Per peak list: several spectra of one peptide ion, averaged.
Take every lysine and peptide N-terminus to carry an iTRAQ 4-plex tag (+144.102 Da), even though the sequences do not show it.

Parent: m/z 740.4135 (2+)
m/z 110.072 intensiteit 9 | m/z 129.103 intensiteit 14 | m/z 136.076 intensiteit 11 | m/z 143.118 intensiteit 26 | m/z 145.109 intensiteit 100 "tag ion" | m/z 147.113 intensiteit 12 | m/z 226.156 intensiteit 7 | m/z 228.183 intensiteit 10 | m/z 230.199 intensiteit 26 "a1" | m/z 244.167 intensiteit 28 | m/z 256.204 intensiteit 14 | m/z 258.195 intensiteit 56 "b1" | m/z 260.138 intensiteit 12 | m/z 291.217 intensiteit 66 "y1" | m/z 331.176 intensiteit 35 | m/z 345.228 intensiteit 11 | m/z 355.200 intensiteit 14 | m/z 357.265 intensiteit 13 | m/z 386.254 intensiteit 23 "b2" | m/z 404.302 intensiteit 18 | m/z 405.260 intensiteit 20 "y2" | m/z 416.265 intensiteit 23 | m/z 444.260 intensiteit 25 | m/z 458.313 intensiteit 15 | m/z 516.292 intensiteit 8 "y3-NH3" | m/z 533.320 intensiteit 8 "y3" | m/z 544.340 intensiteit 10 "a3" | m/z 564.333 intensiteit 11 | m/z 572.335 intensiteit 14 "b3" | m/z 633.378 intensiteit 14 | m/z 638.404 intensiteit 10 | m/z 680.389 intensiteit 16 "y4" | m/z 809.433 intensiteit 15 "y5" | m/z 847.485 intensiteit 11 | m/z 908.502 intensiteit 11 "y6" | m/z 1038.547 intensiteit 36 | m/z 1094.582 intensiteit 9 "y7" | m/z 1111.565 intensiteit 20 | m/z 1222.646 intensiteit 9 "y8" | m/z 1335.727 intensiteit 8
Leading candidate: LQWVEFQNK (secure)
Calculated mass: 1478.8125 Da | Cleavages seen: 8 of 8

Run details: The sample material stems from Plasmodium falciparum. Peptides were fragmented with HCD.